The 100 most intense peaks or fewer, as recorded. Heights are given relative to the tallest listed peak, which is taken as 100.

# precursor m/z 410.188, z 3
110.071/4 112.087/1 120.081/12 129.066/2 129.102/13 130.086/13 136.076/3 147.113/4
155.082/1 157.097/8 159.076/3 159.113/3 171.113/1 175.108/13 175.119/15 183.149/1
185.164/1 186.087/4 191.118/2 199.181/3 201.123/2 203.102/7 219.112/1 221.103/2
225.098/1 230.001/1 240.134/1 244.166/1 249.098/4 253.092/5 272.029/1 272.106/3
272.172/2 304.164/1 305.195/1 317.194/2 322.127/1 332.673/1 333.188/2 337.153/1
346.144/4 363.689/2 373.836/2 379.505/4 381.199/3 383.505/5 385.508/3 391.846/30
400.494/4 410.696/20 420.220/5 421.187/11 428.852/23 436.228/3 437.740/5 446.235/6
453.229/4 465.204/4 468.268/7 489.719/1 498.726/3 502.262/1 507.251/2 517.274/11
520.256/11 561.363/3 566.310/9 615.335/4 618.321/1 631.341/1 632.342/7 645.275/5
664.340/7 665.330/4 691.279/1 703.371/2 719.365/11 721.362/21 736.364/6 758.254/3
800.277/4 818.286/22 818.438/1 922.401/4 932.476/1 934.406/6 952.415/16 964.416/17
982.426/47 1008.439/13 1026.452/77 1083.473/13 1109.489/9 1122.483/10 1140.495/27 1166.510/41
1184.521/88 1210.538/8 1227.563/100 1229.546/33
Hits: {"TTPIEAASSGTR + a calcium ion in place of two protons (+37.947 Da) (site open)": "90%"}
Species: Homo sapiens
Assigned peaks: immonium R-17 at 112.087, a2 at 175.108, y1 at 175.119, b2 at 203.102, y3 at 333.188, y4 at 420.220, y9^2 at 465.204, y5 at 507.251, y10-18 at 1008.439, y10 at 1026.452, y11-18 at 1109.489

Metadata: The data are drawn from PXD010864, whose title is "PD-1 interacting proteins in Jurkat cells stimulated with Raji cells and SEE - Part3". The sample material stems from Homo sapiens. Experimental condition: strain: Jurkat T cells with Raji B cells; material: cell lysate; extract: Strep-Tactin affinity purification of PD-1 complexes. Proteins were subjected to digestion with trypsin. The instrument was Orbitrap Fusion Lumos. The peak lists were processed by MaxQuant, which moves fragments of known charge to their 1+ m/z.